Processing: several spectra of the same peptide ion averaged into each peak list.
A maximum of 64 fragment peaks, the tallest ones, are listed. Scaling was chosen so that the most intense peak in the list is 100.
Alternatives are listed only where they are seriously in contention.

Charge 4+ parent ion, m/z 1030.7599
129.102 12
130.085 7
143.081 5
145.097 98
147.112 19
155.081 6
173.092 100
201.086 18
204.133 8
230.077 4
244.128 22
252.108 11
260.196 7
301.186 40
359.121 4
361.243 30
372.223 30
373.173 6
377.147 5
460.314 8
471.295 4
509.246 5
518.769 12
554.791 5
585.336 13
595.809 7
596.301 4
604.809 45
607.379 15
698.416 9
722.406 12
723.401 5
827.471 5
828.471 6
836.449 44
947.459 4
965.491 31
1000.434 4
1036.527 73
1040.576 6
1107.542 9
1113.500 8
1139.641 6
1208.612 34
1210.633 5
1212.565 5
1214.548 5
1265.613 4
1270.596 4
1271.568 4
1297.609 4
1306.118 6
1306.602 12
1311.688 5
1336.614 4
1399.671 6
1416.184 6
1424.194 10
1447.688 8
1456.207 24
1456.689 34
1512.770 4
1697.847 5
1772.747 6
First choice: ELNNM[Oxidation]QDLVEDYKKKYEDEINKRTAAENDFVTLK [90%]
Molecular formula: C178H283N47O63S
Calculated monoisotopic mass: 4119.0107 Da
Matched intensity: 67%
Fragment matches:
* 129.102 = y_1-H2O
* 130.085 = y_1-NH3
* 143.081 = internal AA
* 145.097 = internal TA-CO
* 147.112 = y_1
* 155.081 = internal TA-H2O
* 173.092 = internal TA
* 201.086 = internal AE
* 230.077 = internal ND
* 244.128 = internal TAA
* 260.196 = y_2
* 359.121 = internal END
* 361.243 = y_3
* 373.173 = internal TAAE
* 377.147 = internal NDF
* 460.314 = y_4
* 518.769 = y_9++
* 595.809 = y_11-H2O++
* 596.301 = y_11-NH3++
* 604.809 = y_11++
* 607.379 = y_5
* 722.406 = y_6
* 723.401 = y_6 iso1
* 836.449 = y_7
* 965.491 = y_8
* 1036.527 = y_9
* 1208.612 = y_11
* 1311.688 = y_22-H2O++
* 1447.688 = b_23-H2O++

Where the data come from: Sample from Homo sapiens. The fragments were produced by HCD.